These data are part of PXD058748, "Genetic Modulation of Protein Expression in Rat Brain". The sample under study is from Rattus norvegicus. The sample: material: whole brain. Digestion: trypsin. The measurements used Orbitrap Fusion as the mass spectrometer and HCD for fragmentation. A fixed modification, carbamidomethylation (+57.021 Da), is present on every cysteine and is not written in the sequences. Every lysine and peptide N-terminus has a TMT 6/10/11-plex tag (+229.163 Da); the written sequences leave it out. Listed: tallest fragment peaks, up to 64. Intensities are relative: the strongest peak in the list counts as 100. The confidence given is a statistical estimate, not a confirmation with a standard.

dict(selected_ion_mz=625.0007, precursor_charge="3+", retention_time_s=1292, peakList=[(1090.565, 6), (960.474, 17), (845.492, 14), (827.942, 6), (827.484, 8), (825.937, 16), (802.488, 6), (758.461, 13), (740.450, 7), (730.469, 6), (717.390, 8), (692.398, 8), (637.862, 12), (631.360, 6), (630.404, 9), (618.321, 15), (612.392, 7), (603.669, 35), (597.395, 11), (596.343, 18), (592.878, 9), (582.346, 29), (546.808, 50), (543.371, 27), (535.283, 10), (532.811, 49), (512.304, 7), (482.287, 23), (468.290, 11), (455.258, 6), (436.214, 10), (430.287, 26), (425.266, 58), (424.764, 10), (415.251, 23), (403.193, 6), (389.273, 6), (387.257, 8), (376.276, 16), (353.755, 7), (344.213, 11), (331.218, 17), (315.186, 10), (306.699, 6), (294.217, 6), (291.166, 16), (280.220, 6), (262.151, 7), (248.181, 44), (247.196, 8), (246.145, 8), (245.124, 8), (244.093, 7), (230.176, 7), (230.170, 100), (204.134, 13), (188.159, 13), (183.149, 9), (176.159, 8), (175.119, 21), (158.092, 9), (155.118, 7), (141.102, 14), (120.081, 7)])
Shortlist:
  KFDNEVM(ox)VSSSR, 99%
Modifications: oxidation on M7
Calculated monoisotopic mass: 1871.9817 Da
Share of listed intensity explained: 41%
Bonds covered: 9 of 11
Organism: Rattus norvegicus
Identified fragments: y1 at 175.119; y2 at 262.151; y4 at 436.214; y5 at 535.283; b1^2 at 294.217; b3^2 at 425.266; b4^2 at 482.287; b5^2 at 546.808; b6^2 at 596.343; y1-NH3 at 158.092; y2-NH3 at 245.124; y6-CH4SO at 618.321; y7-CH4SO at 717.390; y9-CH4SO at 960.474; p-CH4SO^3 at 603.669; imm. F at 120.081; intact tag at 230.170